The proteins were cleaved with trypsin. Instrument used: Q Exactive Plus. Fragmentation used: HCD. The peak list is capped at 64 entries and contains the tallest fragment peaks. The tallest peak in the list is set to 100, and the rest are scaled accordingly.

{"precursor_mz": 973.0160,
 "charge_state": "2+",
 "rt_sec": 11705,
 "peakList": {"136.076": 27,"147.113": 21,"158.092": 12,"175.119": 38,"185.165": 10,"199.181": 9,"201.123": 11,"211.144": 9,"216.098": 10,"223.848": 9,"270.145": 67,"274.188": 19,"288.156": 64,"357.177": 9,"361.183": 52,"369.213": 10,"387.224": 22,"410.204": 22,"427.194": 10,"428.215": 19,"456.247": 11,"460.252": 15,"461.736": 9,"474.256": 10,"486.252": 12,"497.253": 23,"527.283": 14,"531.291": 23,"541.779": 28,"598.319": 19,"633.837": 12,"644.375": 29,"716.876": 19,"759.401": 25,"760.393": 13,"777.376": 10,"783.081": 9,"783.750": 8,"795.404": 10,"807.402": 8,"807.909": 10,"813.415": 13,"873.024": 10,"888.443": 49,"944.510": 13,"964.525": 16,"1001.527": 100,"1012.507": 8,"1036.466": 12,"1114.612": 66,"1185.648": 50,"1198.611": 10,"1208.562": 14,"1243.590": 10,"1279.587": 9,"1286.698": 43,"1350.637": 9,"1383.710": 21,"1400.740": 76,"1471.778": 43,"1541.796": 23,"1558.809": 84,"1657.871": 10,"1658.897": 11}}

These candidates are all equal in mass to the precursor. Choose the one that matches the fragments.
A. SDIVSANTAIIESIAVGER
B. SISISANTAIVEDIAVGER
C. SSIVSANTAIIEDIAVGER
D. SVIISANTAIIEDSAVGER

SSIVSANTAIIEDIAVGER, candidate C. Matching the b and y ions to the spectrum gives 5 for A, 10 for B, 19 for C and 4 for D.

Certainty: 99%
Fragment assignments: 175.119 y1+, 361.183 y3+, 460.252 y4+, 531.291 y5+, 644.375 y6+, 759.401 y7+, 888.443 y8+, 1001.527 y9+, 1114.612 y10+, 1185.648 y11+, 1286.698 y12+, 1400.740 y13+, 1471.778 y14+, 1558.809 y15+, 1657.871 y16+, 288.156 b3+, 387.224 b4+, 474.256 b5+, 944.510 b10+, 158.092 y1-NH3+, 1383.710 y13-NH3+, 1541.796 y15-NH3+, 270.145 b3-H2O+, 369.213 b4-H2O+, 456.247 b5-H2O+, 527.283 b6-H2O+, 813.415 b9-H2O+, 201.123 SI internal, 216.098 NT internal, 357.177 AVGE internal